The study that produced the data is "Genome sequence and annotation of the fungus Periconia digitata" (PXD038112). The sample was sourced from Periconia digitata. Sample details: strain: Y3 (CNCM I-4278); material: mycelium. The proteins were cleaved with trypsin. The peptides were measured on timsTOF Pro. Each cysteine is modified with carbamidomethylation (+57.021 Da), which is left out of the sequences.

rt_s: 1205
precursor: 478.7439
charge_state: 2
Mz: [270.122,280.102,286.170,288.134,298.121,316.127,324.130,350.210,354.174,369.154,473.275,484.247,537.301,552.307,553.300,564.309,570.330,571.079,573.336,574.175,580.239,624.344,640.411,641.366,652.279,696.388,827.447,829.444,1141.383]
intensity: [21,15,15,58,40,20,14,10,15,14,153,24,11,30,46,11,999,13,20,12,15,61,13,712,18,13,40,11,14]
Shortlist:
- EWAPNALR - 0.99
PTMs: none | Molecular formula: C43H65N13O12 | Matched intensity: 90% | Cleavages seen: 4 of 7 | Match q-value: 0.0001 | Protein match: 1,4-alpha-glucan-branching enzyme (PDIGIT_LOCUS4141, A0A9W4U7Z1) | Position in protein: 85-92 | Organism: Periconia digitata | Residues whose order the peaks leave open: N5-R8
Matched peaks:
473.275  y4
570.330  y5
641.366  y6
827.447  y7
316.127  b2
553.300  y5-NH3
624.344  y6-NH3
298.121  b2-H2O
369.154  b3-H2O
580.239  b5-H2O
652.279  b6-NH3
288.134  a2
354.174  internal APNA